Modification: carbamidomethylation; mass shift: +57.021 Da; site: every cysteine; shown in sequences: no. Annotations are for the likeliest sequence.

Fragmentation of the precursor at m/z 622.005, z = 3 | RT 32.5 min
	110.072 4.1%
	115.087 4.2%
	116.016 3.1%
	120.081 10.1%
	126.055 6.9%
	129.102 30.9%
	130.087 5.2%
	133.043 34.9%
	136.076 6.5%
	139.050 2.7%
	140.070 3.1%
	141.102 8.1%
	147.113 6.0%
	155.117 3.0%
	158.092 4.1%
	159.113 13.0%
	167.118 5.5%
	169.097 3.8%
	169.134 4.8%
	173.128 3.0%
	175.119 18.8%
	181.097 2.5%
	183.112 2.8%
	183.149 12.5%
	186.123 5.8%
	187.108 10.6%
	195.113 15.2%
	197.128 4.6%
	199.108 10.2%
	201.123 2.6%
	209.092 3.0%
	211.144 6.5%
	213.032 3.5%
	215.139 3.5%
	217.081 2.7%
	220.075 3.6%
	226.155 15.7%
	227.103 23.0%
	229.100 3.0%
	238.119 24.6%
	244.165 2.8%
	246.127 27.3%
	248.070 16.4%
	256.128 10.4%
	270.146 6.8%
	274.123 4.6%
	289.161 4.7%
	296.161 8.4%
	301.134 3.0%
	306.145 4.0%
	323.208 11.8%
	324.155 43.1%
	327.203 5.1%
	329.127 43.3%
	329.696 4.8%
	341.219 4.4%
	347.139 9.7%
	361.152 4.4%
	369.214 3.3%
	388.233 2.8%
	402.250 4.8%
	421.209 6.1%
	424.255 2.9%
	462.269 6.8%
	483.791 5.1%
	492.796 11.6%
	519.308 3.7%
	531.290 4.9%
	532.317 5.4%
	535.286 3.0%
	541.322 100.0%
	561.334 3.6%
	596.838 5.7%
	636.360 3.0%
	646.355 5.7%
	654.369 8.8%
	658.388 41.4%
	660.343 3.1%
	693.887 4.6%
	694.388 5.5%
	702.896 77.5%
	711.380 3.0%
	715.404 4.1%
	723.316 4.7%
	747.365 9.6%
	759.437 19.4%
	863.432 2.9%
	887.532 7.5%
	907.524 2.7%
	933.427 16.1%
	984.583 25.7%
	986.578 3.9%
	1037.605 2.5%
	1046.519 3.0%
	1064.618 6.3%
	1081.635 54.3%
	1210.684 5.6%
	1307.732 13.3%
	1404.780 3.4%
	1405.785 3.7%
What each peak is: 133.043 = imm(C(cam)), 158.092 = y1-NH3, 159.113 = a2, 167.118 = internal-PP-CO, 169.097 = b2-H2O, 169.134 = internal-PV-CO, 173.128 = internal-SL-CO, 175.119 = y1, 181.097 = internal-TP-H2O, 183.112 = internal-SL-H2O, 183.149 = internal-LP-CO, 187.108 = b2, 195.113 = internal-PP, 197.128 = internal-PV, 199.108 = internal-TP, 201.123 = internal-SL, 209.092 = internal-PE-H2O, 211.144 = internal-LP, 220.075 = internal-SC-CO, 226.155 = internal-PK, 227.103 = internal-PE, 246.127 = internal-CL-CO, 248.070 = internal-SC, 274.123 = internal-CL, 306.145 = internal-PPE-H2O, 323.208 = internal-PPK, 324.155 = internal-PPE, 327.203 = internal-PKT, 329.127 = b3-H2O, 329.696 = y6²⁺, 347.139 = b3, 361.152 = internal-SCL, 421.209 = internal-PPEP, 424.255 = internal-PPKT, 462.269 = y4, 483.791 = y9-H2O²⁺, 492.796 = y9²⁺, 532.317 = y10-H2O²⁺, 541.322 = y10²⁺, 561.334 = y5, 596.838 = y11-H2O²⁺, 646.355 = internal-PPEPPK, 654.369 = y12²⁺, 658.388 = y6, 693.887 = y13-H2O²⁺, 694.388 = y13-NH3²⁺, 702.896 = y13²⁺, 759.437 = y7, 887.532 = y8, 984.583 = y9, 1064.618 = y10-NH3, 1081.635 = y10, 1210.684 = y11, 1307.732 = y12, 1404.780 = y13, 1405.785 = y13 iso1
Sequences that fit: {"VSCLPPEPPKTPVSSLR": "99%"}
PTMs: only the fixed ones
Chemical formula: C82H138N22O25S
Explained intensity: 76%
Measured neutral mass: 1862.993 Da
Residues the ladder does not order: V1-S2, S14-L16

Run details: Fragmented by HCD. Sample: chemically synthesised peptides.